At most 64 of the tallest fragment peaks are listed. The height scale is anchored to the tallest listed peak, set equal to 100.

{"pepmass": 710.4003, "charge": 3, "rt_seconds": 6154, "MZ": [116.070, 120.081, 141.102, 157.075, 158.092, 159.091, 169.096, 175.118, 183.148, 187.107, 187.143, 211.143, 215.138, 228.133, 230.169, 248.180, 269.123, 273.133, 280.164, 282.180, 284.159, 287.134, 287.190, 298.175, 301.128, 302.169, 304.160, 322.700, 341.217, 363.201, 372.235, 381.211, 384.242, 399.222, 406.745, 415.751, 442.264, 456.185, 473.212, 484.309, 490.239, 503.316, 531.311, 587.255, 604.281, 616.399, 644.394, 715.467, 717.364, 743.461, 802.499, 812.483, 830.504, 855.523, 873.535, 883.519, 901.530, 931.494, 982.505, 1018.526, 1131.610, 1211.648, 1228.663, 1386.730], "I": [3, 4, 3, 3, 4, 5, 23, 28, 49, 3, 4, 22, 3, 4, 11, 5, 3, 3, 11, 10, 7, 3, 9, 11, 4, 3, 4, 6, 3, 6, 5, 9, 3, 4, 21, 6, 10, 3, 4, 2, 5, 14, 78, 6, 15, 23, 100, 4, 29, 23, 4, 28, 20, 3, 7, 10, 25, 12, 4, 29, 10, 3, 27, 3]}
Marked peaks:
m/z 175.118: y(1) +R
m/z 304.160: y(2) +E
m/z 490.239: y(3) +W
m/z 604.281: y(4) +N
m/z 717.364: y(5) +I
m/z 931.494: y(7) +TI
m/z 1018.526: y(8) +S
m/z 1131.610: y(9) +L
m/z 1228.663: y(10) +P
m/z 1386.730: y(12) +SA
m/z 287.190: b(1) +(+229.16)-G
m/z 384.242: b(2) +P
m/z 531.311: b(3) +F
m/z 644.394: b(4) +L
m/z 743.461: b(5) +V
m/z 901.530: b(7) +SA
m/z 158.092: y(1)-NH3
m/z 287.134: y(2)-NH3
m/z 473.212: y(3)-NH3
m/z 587.255: y(4)-NH3
m/z 812.483: b(6)-H2O
m/z 883.519: b(7)-H2O
m/z 503.316: a(3)
m/z 616.399: a(4)
m/z 715.467: a(5)
m/z 873.535: a(7)
m/z 141.102: int(AP-CO)
m/z 169.096: int(AP)
m/z 183.148: int(PL-CO)
m/z 187.107: int(VS)
m/z 187.143: int(TI-CO)
m/z 211.143: int(PL)
m/z 215.138: int(TI)
m/z 228.133: int(IN)
m/z 273.133: int(NW-CO)
m/z 280.164: int(PLS-H2O)
m/z 282.180: int(APL)
m/z 284.159: int(LST-H2O)
m/z 298.175: int(PLS)
m/z 301.128: int(NW)
m/z 302.169: int(LST)
m/z 341.217: int(IIN)
m/z 399.222: int(PLST)
m/z 442.264: int(TIIN)
m/z 120.081: immonium F
m/z 159.091: immonium W
m/z 230.169: cleaved tag
Possible sequences:
  (+229.16)-GPFLVSAPLSTIINWER (confidence 0.99)
Formula: C97[13C]4H158N23[15N]O26; Calculated monoisotopic mass: 2128.1884 Da; Precursor mass error: -4.4 ppm; Cleavages seen: 14 of 16; Observed mass: 2128.179 Da

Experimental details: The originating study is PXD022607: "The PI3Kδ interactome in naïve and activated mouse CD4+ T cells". This one is from Mus musculus. Peptides were produced with trypsin as the protease. Fragmentation was carried out by HCD, with Q Exactive Plus as the instrument.